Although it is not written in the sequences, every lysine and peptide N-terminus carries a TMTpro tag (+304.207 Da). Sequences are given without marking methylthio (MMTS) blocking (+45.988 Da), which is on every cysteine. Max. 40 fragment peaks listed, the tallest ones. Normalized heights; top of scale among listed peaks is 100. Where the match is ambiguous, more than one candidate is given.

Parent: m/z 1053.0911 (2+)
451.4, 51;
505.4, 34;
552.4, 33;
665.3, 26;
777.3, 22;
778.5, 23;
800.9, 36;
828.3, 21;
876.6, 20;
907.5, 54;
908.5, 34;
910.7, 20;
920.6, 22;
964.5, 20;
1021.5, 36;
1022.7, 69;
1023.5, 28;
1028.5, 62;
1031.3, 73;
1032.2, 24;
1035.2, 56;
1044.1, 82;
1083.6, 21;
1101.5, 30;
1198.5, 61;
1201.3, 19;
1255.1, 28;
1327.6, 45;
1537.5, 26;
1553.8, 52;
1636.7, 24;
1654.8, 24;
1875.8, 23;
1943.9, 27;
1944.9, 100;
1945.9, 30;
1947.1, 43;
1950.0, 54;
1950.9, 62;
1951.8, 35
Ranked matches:
1. AEGTTYRDELLTK, near certain, 99%
Precursor error: +0.7 ppm
Intensity explained: 46%
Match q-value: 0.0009
Source protein: AP-3 complex subunit delta-1 (AP3D1, O14617)
Taxon: Homo sapiens
Neutral mass: 2104.168 Da
Peaks accounted for: {"1044.1": "parent-H2O++", "1022.7": "y6+", "1198.5": "b8+", "907.5": "y5+", "1553.8": "b11+", "451.4": "y1+", "1327.6": "b9+", "800.9": "y11++", "505.4": "b2+", "908.5": "y5+ 13C", "552.4": "y2+", "665.3": "y3+", "1654.8": "b12+", "1636.7": "b12-H2O+", "778.5": "y4+", "777.3": "b11++", "1083.6": "b7+", "828.3": "b12++"}

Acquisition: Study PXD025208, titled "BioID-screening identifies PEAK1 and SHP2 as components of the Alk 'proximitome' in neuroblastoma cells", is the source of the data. Source species: Homo sapiens. Sample details: strain: neuroblastoma cell line expressing inducible ALK-BirA*; material: cells; extract: streptavidin pull-down of biotinylated proteins. The enzyme used for digestion was trypsin. Fragment spectra were generated by CID and measured on Orbitrap Fusion Lumos. Low-resolution MS/MS; allow 0.5 m/z on fragment masses.